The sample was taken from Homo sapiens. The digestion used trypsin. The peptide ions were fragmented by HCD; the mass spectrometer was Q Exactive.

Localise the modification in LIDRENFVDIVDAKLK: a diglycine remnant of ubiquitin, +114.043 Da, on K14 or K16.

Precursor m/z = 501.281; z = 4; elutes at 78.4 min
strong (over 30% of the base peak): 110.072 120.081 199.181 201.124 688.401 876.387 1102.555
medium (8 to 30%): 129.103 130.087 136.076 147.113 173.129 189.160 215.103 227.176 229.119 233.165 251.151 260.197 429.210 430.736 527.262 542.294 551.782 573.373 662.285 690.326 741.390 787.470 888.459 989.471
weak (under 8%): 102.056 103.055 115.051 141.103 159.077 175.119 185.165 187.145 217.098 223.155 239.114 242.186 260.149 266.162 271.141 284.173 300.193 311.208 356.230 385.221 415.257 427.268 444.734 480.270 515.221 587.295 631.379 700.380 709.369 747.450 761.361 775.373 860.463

The evidence from y1 at 147.113 and y2 at 260.197 fits K14 and not K16. So it is K14: LIDRENFVDIVDAK[GG]LK.

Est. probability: 99%
Marked peaks: {"102.056": "Imm-E", "120.081": "Imm-F", "129.103": "y1-H2O", "130.087": "y1-NH3", "147.113": "y1", "199.181": "a2", "201.124": "int(ID-CO)", "215.103": "int(VD)", "227.176": "b2", "229.119": "int(ID)", "242.186": "y2-H2O", "260.197": "y2", "356.230": "int(K[GG]L)", "385.221": "int(IDR)", "427.268": "int(AK[GG]L)", "429.210": "int(DAK[GG])", "444.734": "b7^2", "515.221": "int(DREN)", "542.294": "int(DAK[GG]L)", "551.782": "b9^2", "573.373": "y4", "688.401": "y5", "741.390": "b6", "787.470": "y6", "860.463": "a7", "888.459": "b7", "1102.555": "b9"}